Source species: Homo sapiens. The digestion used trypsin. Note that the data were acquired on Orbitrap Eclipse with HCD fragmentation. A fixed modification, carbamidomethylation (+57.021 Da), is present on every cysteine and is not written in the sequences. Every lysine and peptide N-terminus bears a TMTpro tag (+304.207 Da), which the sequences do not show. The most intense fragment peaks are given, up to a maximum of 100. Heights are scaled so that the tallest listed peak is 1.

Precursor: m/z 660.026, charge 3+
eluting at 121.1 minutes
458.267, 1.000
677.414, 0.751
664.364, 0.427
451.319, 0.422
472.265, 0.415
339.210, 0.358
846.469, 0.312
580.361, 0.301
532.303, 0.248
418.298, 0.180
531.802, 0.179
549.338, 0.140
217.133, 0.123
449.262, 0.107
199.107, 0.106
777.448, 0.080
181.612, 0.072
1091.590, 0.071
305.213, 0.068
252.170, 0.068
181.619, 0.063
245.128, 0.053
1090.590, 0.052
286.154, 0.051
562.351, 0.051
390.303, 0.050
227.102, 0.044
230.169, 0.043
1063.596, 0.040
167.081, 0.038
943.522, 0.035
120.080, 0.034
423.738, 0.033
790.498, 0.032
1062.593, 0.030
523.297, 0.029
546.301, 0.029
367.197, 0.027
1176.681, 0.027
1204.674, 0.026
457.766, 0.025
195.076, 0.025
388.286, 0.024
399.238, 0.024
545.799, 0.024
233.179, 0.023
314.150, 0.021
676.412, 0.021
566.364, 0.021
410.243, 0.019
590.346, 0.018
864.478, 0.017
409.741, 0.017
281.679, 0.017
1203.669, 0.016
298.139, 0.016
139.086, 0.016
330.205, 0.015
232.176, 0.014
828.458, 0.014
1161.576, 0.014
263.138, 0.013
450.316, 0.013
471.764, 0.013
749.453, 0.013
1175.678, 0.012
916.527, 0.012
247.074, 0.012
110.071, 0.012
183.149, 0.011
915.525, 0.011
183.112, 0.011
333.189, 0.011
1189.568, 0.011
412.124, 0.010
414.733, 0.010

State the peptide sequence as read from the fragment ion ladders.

The precursor has m/z 660.026 and charge 3+, which gives a neutral mass of 1977.056 Da.

y series | from C-terminus | start H2O + H+ (19.018):
y1 451.319: +432.301 = K(+304.21)
y2 580.361: +129.042 = E
y3 677.414: +97.053 = P
y4 790.498: +113.084 = L/I
From the last y ion to the whole peptide (MH+): 1187.57 = an unread stretch

b series, N-terminal residue first, counted from a proton (1.007):
b1 418.298: +417.291 = L/I with the terminal +304.21
b2 549.338: +131.040 = M
b3 664.364: +115.026 = D
b4 777.448: +113.084 = L/I

From b 777.448, y 790.498 and the neutral mass: 411.12 = an unread stretch

From these steps alone: LMDL[411.12]LPEK. Mass does not tell L from I, so L stands for either.

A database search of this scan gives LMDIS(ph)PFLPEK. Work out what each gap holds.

The gap of 411.12 is S(ph)PF, calculated 411.120.
Calculated mass 1977.054 Da; observed 1977.056 Da.

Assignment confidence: almost certain
Fragment annotation: [(120.080, "imm(F)"), (199.107, "int PE-CO"), (217.133, "int PF-CO"), (227.102, "int PE"), (245.128, "int PF"), (247.074, "int MD"), (281.679, "y2-H2O 2+"), (305.213, "cleaved tag"), (330.205, "y3-H2O 2+"), (339.210, "y3 2+"), (390.303, "a1"), (412.124, "int S(ph)PF"), (418.298, "b1"), (451.319, "y1"), (549.338, "b2"), (562.351, "y2-H2O"), (580.361, "y2"), (664.364, "b3"), (677.414, "y3"), (749.453, "a4"), (777.448, "b4"), (790.498, "y4"), (846.469, "b5-H3PO4"), (943.522, "b6-H3PO4"), (1090.590, "b7-H3PO4"), (1203.669, "b8-H3PO4")]